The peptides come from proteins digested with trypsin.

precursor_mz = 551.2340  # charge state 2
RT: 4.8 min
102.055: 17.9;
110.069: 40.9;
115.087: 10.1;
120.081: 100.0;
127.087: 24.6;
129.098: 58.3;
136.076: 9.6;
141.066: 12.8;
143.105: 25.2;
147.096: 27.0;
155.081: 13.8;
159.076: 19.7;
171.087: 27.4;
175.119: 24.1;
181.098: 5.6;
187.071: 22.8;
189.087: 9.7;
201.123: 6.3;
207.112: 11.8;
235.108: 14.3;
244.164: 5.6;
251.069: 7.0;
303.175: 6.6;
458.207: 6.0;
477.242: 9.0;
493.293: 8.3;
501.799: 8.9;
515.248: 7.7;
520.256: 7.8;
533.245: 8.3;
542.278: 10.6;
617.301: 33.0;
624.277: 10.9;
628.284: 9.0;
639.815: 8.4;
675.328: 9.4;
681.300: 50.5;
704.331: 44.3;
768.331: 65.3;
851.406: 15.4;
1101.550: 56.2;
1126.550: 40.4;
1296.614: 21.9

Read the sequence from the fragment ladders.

Given a precursor m/z of 551.2340 and a charge of 2+, the neutral mass equals 1100.453 Da.

y ions: C-terminus first, starting mass water plus a proton (19.018):
y1 175.119: +156.101 = R
y2 303.175: +128.056 = Q
y4 477.242: +174.067 = tentatively S + S
y5 624.277: +147.035 = M(+15.99)
y6 681.300: +57.023 = G
y7 768.331: +87.031 = S
Remaining mass between the last y ion and MH+: 333.13 = maybe F + W, or M(+15.99) + W; order not shown

Partial sequence: <gap 333.13>SGM(+15.99)<gap 174.067>QR.

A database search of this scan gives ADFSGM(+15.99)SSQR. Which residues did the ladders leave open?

- ADF: calculated 333.132, observed 333.13
- SS: calculated 174.064, observed 174.067
Calculated mass 1100.456 Da; observed 1100.453 Da.

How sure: confident
Labelled peaks:
mz,ion
120.081,immonium F
768.331,y7
681.300,y6
704.331,y7-CH4SO
617.301,y6-CH4SO
175.119,y1
187.071,b2
159.076,a2
851.406,y8-CH4SO
624.277,y5
477.242,y4
303.175,y2
458.207,y8 2+